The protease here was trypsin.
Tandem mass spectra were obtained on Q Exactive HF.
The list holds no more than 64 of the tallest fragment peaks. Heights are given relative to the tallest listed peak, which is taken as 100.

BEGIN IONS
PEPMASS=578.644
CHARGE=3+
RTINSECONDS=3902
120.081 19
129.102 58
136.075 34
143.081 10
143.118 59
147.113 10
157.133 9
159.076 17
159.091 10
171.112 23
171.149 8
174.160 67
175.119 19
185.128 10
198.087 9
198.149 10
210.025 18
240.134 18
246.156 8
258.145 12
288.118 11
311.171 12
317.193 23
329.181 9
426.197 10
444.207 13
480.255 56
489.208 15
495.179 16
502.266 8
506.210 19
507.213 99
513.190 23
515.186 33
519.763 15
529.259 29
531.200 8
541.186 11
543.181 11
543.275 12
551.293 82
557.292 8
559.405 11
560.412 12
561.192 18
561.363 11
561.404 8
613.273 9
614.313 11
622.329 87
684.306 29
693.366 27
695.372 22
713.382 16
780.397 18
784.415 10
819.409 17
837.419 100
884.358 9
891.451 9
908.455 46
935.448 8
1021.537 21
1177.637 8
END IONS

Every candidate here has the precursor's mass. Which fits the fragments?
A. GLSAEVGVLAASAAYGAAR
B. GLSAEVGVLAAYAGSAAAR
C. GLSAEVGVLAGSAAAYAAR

Answer: C

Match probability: 0.99
Interpreted peaks:
y9 837.419
y6 622.329
y5 551.293
a2 143.118
y4 480.255
y10 908.455
Imm-Y 136.075
y7 693.366
y3 317.193
b2 171.112
b8-H2O 695.372
y11 1021.537
y1 175.119
y8 780.397
b3-H2O 240.134
y9-H2O 819.409
int SA 159.076
b8 713.382
b4-H2O 311.171
b3 258.145
int SAE 288.118
b7 614.313
int LA 185.128
int AA 143.081
b4 329.181
int LA-CO 157.133
y11-H2O++ 502.266
y2 246.156
b6 557.292
y13 1177.637